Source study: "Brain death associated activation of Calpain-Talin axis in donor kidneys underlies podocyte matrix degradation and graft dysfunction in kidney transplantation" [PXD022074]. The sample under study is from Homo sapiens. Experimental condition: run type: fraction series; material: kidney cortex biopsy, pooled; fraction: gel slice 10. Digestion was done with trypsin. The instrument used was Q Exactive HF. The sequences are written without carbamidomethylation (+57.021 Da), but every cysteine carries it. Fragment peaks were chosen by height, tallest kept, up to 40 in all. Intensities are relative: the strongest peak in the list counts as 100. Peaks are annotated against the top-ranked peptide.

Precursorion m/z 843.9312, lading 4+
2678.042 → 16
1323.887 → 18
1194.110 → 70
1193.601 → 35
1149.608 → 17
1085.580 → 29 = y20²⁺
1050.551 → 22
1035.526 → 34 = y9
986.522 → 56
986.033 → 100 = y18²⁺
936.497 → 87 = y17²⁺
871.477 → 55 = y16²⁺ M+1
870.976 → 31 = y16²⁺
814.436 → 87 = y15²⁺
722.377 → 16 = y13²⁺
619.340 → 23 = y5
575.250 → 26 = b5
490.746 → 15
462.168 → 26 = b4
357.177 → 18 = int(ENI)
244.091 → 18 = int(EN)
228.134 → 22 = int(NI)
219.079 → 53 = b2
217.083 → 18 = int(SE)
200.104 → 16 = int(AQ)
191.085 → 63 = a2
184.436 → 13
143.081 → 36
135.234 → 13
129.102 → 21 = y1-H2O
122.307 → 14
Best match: SMENIELGLSEAQVMLALASHLSTVESEKQK [fairly confident]
Modified residues: none
Monoisotopic mass: 3371.6953 Da
Precursor mass error: +0.1 ppm
Share of listed intensity explained: 70%
Bond coverage: 11 of 30
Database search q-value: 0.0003
From protein: Kinesin light chain 4 (KLC4, Q9NSK0)
Position in protein: 74-104
Order not shown by the fragments: S1-M2, E3-N4, E6-E11, A12-Q13, A17-L18, A19-L22, S23-E26, S27-K31